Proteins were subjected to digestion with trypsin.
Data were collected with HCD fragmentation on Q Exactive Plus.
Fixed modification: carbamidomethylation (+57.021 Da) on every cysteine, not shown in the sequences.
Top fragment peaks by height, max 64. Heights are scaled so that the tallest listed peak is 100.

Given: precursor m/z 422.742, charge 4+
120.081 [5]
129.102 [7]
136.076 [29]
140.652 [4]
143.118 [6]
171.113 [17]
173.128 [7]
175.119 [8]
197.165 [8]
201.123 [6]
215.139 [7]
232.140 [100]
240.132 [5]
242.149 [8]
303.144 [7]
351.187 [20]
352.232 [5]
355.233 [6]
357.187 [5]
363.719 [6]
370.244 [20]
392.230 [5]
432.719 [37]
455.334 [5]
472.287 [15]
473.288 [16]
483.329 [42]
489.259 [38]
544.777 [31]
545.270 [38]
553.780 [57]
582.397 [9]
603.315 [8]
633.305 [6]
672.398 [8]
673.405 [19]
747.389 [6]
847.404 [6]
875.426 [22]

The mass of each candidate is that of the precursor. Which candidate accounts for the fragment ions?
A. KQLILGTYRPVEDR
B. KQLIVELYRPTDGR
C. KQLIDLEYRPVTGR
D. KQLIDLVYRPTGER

The answer is B, KQLIVELYRPTDGR. In terms of matched b and y ions, the counts are 4 for A, 11 for B, 6 for C and 5 for D.

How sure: 99%
Ions assigned:
- immonium Y, 136.076
- y1, 175.119
- y2, 232.140
- b2-NH3, 240.132
- internal QL, 242.149
- y6^2+, 351.187
- b3-H2O, 352.232
- internal QLI, 355.233
- b3, 370.244
- y7^2+, 432.719
- a4, 455.334
- b4, 483.329
- y8^2+, 489.259
- y9-H2O^2+, 544.777
- y5, 545.270
- y9^2+, 553.780
- b5, 582.397
- y10^2+, 603.315
- y7-NH3, 847.404